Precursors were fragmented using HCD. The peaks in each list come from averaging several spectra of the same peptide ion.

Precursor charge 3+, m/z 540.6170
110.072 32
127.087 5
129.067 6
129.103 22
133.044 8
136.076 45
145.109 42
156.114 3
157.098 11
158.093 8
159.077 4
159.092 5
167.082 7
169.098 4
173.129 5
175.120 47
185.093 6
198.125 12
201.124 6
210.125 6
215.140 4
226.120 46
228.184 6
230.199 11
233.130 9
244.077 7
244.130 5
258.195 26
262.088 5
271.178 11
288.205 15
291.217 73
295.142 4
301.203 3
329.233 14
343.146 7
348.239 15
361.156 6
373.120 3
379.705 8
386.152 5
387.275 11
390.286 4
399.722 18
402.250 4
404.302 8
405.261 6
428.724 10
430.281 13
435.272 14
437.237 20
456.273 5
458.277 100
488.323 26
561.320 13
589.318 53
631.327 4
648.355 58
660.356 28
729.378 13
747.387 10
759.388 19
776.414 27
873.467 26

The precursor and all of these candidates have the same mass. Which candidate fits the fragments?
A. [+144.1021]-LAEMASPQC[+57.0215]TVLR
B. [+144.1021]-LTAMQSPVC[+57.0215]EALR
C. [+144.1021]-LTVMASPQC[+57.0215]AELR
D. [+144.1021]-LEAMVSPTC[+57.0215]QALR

Answer: A, [+144.1021]-LAEMASPQC[+57.0215]TVLR. b and y ions matched in the spectrum: 14 for A, 9 for B, 4 for C and 5 for D.

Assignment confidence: 99%
Peak assignments:
133.044,C(cam) immonium
145.109,cleaved tag
157.098,int(SP-CO)
158.093,y1-NH3
159.077,int(AS)
167.082,int(SP-H2O)
173.129,int(TV-CO)
175.120,y1
185.093,int(SP)
198.125,int(PQ-CO)
201.124,int(TV)
226.120,int(PQ)
230.199,a1
244.077,int(C[+57.0215]T-H2O)
258.195,b1
262.088,int(C[+57.0215]T)
271.178,y2-NH3
288.205,y2
329.233,b2
343.146,int(C[+57.0215]TV-H2O)
361.156,int(C[+57.0215]TV)
379.705,y6-H2O^2+
386.152,int(PQC[+57.0215])
387.275,y3
428.724,y7-NH3^2+
430.281,a3
437.237,y7^2+
458.277,b3
488.323,y4
561.320,a4
589.318,b4
631.327,y5-NH3
648.355,y5
660.356,b5
729.378,b6-H2O
747.387,b6
759.388,y6-NH3
776.414,y6
873.467,y7